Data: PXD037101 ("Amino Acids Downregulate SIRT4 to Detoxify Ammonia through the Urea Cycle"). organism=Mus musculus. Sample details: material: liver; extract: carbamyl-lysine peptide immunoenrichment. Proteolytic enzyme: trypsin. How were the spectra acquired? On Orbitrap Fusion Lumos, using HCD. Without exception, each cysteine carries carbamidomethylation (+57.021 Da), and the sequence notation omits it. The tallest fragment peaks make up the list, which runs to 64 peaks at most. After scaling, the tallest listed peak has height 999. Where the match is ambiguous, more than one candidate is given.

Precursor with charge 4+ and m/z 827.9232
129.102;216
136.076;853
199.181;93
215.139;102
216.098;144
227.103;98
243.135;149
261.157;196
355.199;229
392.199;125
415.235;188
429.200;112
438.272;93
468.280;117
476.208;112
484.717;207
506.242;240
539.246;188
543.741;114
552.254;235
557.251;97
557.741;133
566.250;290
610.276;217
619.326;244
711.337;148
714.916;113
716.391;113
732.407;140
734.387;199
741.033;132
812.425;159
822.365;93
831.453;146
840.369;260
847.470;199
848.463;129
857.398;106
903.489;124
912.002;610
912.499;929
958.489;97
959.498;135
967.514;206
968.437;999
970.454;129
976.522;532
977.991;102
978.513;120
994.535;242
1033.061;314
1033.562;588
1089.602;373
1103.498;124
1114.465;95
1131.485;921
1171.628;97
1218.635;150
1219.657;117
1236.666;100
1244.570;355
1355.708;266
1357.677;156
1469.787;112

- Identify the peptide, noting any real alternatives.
  TNWHATEQYIIEPEKIHELFPLLNMNK
Match confidence: 99%
Alternatives: none found

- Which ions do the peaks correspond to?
  129.10: y1-H2O; 136.08: immonium Y; 215.14: IE-CO internal; 216.10: b2; 227.10: EP internal; 243.14: IE internal; 261.16: y2; 355.20: PEK internal; 392.20: y3; 415.24: y7++; 438.27: PLLN internal; 476.21: b8-NH3++; 484.72: b8++; 506.24: y4; 539.25: b4; 557.25: b9-H2O++; 557.74: b9-NH3++; 566.25: b9++; 610.28: b5; 619.33: y5; 732.41: y6; 734.39: PEKIHE internal; 812.43: y7-NH3; 822.37: b7-H2O; 840.37: b7; 903.49: y15-NH3++; 912.00: y15++; 912.50: y15++ iso1; 959.50: y8-NH3; 967.51: y16-H2O++; 968.44: b8; 976.52: y8; 1033.06: y17++; 1033.56: y17++ iso1; 1089.60: y9; 1103.50: a9; 1114.47: b9-NH3; 1131.49: b9; 1218.64: y10; 1244.57: b10; 1355.71: y11; 1357.68: b11

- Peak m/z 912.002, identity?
  m/z 912.002 represents y15++, namely the last 15 residues (PEKIHELFPLLNMNK), charge 2+.

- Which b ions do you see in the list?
  b2, b4, b5, b7, b8, b9, b10 and b11.

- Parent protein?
  Dimethylglycine dehydrogenase, mitochondrial (Dmgdh, Q9DBT9), residues 147 to 173.